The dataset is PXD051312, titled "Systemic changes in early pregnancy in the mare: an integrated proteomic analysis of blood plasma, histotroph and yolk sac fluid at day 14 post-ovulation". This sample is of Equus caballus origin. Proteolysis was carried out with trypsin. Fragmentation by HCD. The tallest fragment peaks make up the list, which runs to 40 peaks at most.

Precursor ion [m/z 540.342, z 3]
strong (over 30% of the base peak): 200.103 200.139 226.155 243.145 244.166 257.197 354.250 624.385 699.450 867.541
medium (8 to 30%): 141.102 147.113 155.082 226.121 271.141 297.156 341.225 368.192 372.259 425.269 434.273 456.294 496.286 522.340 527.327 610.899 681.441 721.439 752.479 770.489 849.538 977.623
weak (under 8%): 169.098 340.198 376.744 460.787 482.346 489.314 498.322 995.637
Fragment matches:
ion	m/z
y1 +K	147.11
y2 +P	244.17
y3 +K	372.26
y7	699.45
y8 +A	770.49
y9 +P	867.54
y9(2+)	434.27
y10 +K	995.64
y10(2+)	498.32
y12(2+) +PK	610.90
b3 +AGA	200.10
b4 +A	271.14
b6 +KP	496.29
b7 +K	624.39
b8 +K	752.48
b8(2+)	376.74
b9 +P	849.54
b9(2+)	425.27
b10(2+) +A	460.79
y2-H2O	226.16
y3-H2O	354.25
y4-H2O	482.35
a4	243.15
internal PA-CO	141.10
internal PA	169.10
internal AK	200.14
internal KK	257.20
internal PAGA	297.16
internal PAGAA	368.19
internal PKKPA	522.34
Best candidate: AGAAKPKKPAGAAKKPK, probability 0.99
Formula: C73H131N23O18; Calculated mass: 1618.0042 Da; Bonds covered: 11 of 16; Protein: H1.4 linker histone, cluster member (H1-4, A0A3Q2GXE1); Protein's organism: Equus caballus; Precursor neutral mass: 1618.004 Da